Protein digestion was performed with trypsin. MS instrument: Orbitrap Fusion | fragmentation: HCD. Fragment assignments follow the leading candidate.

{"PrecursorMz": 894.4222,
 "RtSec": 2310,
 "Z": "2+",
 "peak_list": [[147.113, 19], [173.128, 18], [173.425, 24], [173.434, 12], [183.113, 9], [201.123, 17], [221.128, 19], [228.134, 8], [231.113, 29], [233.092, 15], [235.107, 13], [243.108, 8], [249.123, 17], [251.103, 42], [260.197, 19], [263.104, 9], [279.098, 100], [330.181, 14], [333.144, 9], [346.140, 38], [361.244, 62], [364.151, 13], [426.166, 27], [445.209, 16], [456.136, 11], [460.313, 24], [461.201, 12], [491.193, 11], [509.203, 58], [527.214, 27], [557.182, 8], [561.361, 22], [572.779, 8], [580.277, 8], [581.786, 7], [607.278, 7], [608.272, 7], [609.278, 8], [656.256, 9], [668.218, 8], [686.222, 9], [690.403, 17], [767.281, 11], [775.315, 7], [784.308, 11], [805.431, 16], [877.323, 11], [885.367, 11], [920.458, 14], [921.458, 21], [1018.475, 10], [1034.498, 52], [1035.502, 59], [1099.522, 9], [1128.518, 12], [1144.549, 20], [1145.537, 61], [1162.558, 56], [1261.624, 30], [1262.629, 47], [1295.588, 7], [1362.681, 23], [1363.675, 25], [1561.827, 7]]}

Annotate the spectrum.
y_1 +K (147.113) | y_2 +L (260.197) | y_3 +T (361.244) | y_4 +V (460.313) | y_5 +T (561.361) | y_6 +E (690.403) | y_7 +D (805.431) | y_8 +D (920.458) | y_9 +N (1034.498) | y_10 +Q (1162.558) | y_10(2+) (581.786) | y_11 +V (1261.624) | y_12 +T (1362.681) | b_2 +YD (279.098) | b_3 +F (426.166) | b_4 +T (527.214) | y_10-H2O (1144.549) | y_10-NH3 (1145.537) | y_10-H2O(2+) (572.779) | b_4-H2O (509.203) | b_5-H2O (608.272) | a_2 (251.103) | internal-TV-CO (173.128) | internal-TV-H2O (183.113) | internal-TV (201.123) | internal-FT-CO (221.128) | internal-VQ (228.134) | internal-FT-H2O (231.113) | internal-DF-CO (235.107) | internal-QN (243.108) | internal-FT (249.123) | internal-DF (263.104) | internal-DFT-H2O (346.140) | internal-DFT (364.151) | y_9 isotope (1035.502) | y_12 isotope (1363.675)

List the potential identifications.
YDFTVQNDDETVTLK
Match probability: 99%